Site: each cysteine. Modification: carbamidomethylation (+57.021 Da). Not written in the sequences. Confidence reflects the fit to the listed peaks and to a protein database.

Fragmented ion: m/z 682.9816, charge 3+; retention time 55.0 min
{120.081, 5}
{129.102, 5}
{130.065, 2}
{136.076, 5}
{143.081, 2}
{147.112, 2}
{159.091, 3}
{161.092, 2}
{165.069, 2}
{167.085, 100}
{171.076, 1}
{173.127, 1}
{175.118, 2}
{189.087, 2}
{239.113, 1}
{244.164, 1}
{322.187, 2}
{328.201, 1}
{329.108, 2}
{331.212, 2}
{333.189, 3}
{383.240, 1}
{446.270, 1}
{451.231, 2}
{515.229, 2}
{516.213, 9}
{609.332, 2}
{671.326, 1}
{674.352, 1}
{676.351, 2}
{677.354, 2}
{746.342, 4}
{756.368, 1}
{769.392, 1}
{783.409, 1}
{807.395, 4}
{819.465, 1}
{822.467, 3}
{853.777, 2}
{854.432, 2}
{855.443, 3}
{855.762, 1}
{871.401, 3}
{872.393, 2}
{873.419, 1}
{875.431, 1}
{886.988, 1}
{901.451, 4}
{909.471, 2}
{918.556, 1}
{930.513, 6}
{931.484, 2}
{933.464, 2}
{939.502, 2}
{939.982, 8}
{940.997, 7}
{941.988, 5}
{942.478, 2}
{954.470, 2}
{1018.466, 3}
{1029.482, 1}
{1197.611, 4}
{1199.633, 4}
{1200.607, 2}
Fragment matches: y1 +R (175.118), y3 +SA (333.189), y4 +L (446.270), y5 +Y (609.332), y6 +M[Oxidation] (756.368), y7 +D (871.401), y8 +F (1018.466), b2 +HT (239.113), b7 (746.342), b9 +PW (1029.482), y7-64 (807.395), y8-64 (954.470), imm F (120.081), imm Y (136.076), imm W (159.091)
Call: HTSYISGPWFDM[Oxidation]YLSAR (90%)
Modifications: oxidation on M12 | Chemical formula: C94H131N23O27S | Theoretical neutral mass: 2045.9305 Da | Mass error: -3.7 ppm | Matched intensity: 16% | Bond coverage: 9 of 16 | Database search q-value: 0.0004 | Source protein: Carnitine O-palmitoyltransferase 2, mitochondrial (CPT2, P23786) | Precursor neutral mass: 2045.923 Da | Residues the ladder does not order: H1-T2, S3-G7, P8-W9, S15-A16

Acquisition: Derived from Homo sapiens. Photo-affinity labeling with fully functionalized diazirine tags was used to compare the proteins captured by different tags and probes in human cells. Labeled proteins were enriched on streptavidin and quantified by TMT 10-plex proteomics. Proteins were cut into peptides with trypsin. Fragmentation: HCD; instrument: Orbitrap Fusion Lumos.